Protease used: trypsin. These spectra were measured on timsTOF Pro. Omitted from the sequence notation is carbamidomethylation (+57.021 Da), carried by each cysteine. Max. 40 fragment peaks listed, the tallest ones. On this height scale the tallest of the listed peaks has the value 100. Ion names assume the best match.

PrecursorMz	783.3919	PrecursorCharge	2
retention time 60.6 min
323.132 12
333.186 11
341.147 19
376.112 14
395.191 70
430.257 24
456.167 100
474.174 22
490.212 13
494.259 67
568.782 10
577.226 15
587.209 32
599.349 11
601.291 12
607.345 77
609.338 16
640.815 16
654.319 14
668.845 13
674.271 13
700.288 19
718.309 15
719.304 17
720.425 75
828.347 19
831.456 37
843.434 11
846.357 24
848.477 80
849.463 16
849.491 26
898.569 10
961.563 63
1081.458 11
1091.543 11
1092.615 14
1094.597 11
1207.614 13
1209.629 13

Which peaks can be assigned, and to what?
395.19	y3 +M[Oxidation]TK
494.26	y4 +V
607.35	y5 +L
720.43	y6 +L
848.48	y7 +Q
961.56	y8 +L
1092.62	y9 +M
1207.61	y10 +D
474.17	b4
718.31	b6 +ML
846.36	b7 +Q
831.46	y7-NH3
341.15	b3-H2O
456.17	b4-H2O
587.21	b5-H2O
700.29	b6-H2O
828.35	b7-H2O

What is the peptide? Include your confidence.
ETQDMLQLLVM[Oxidation]TK (99%)

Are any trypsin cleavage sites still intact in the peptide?
Missed sites: 0.

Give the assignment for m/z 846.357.
You are looking at b7 at m/z 846.357, which corresponds to the first 7 residues (ETQDMLQ), charge 1+.